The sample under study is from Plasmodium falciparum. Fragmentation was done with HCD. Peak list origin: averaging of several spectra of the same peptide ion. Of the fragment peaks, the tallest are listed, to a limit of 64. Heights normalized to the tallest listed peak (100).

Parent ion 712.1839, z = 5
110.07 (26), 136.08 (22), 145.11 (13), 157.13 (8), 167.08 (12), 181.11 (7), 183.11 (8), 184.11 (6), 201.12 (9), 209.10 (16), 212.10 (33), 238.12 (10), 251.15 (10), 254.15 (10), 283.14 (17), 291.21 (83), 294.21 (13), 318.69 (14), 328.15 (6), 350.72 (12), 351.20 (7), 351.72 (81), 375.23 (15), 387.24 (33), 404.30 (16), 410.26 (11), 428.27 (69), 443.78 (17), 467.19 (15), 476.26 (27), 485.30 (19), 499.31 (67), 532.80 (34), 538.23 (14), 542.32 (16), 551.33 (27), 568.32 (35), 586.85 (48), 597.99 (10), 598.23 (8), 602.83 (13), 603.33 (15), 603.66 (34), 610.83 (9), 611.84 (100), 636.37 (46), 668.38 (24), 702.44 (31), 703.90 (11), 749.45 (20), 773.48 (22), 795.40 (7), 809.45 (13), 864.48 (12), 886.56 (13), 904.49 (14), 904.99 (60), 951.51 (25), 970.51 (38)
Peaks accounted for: [(291.21, "y1"), (428.27, "y2"), (499.31, "y3"), (636.37, "y4"), (318.69, "y4^2"), (749.45, "y5"), (375.23, "y5^2"), (864.48, "y6"), (951.51, "y7"), (476.26, "y7^2"), (532.80, "y8^2"), (568.32, "y9^2"), (611.84, "y10^2"), (668.38, "y11^2"), (703.90, "y12^2"), (809.45, "y14^2"), (294.21, "b3^2"), (702.44, "b4"), (351.72, "b4^2"), (773.48, "b5"), (387.24, "b5^2"), (886.56, "b6"), (443.78, "b6^2"), (551.33, "b8^2"), (586.85, "b9^2"), (904.99, "b15^2"), (603.66, "b15^3"), (970.51, "b16^2"), (410.26, "y2-18"), (602.83, "y10-18^2"), (485.30, "b7-18^2"), (542.32, "b8-18^2"), (181.11, "internal AH-28"), (183.11, "internal LS-18"), (184.11, "internal PN-28"), (201.12, "internal LS"), (209.10, "internal AH"), (212.10, "internal PN"), (251.15, "internal LH"), (283.14, "internal PNA"), (467.19, "internal HVDD"), (110.07, "Imm-H"), (145.11, "cleaved tag"), (603.33, "y10-18^2+i")]
Match: (+144.10)-K(+144.10)VADALTNAVAHVDDMPNALSALSDLHAHK(+144.10), probability 99%
Modified residues: an iTRAQ 4-plex tag on the N-terminus, an iTRAQ 4-plex tag on K1 and an iTRAQ 4-plex tag on K30; Theoretical neutral mass: 3555.8833 Da; Share of listed intensity explained: 88%; Bond coverage: 20 of 29; Order not shown by the fragments: K1-A3, T7-N8, V10-D15, P17-N18